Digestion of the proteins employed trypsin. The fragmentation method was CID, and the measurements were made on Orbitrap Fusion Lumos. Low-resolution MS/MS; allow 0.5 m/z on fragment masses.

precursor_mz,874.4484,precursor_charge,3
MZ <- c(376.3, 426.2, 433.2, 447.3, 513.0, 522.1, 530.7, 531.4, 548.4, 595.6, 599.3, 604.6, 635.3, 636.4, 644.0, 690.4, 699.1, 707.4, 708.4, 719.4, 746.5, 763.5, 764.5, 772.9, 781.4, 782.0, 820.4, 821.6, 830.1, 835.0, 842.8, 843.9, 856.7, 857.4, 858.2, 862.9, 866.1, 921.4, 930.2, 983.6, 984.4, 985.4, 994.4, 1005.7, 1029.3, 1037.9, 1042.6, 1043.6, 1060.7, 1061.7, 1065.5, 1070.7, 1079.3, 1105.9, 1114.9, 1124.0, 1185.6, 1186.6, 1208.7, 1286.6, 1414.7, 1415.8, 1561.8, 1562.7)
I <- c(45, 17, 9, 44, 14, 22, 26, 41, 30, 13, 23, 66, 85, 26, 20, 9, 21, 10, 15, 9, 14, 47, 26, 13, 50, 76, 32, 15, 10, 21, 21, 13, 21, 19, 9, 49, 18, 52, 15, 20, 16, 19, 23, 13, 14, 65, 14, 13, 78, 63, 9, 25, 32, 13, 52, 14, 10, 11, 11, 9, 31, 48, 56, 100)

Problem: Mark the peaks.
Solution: y(1) at 376.3, y(2) at 447.3, y(3) at 548.4, y(4) at 635.3, y(5) at 763.5, y(8) at 1060.7, y(9)^2 at 604.6, y(11)^2 at 719.4, b(7) at 707.4, b(8) at 820.4, b(9) at 983.6, b(10) at 1070.7, b(11) at 1185.6, b(12) at 1286.6, b(12)^2 at 644.0, b(13) at 1414.7, b(14) at 1561.8, b(14)^2 at 781.4, b(15)^2 at 830.1, b(17)^2 at 930.2, b(18)^2 at 994.4, b(19)^2 at 1037.9, b(21)^2 at 1124.0, y(5)-NH3 at 746.5, b(7)-NH3 at 690.4, b(20)-H2O^2 at 1079.3, y(8)-H2O or a(10) at 1042.6, y(4) iso1 at 636.4, y(5) iso1 at 764.5, b(8) iso1 at 821.6, b(9) iso1 at 984.4, y(8) iso1 at 1061.7

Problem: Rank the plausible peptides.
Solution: TPQGPPEIYSDTQFPSLQSTAK[TMT6plex]
Confidence: 99%
Other candidates: none found

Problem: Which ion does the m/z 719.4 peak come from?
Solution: Peak at m/z 719.4, assigned y(11)^2: the last 11 residues (TQFPSLQSTAK), charge 2+.

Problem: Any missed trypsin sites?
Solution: The peptide contains none.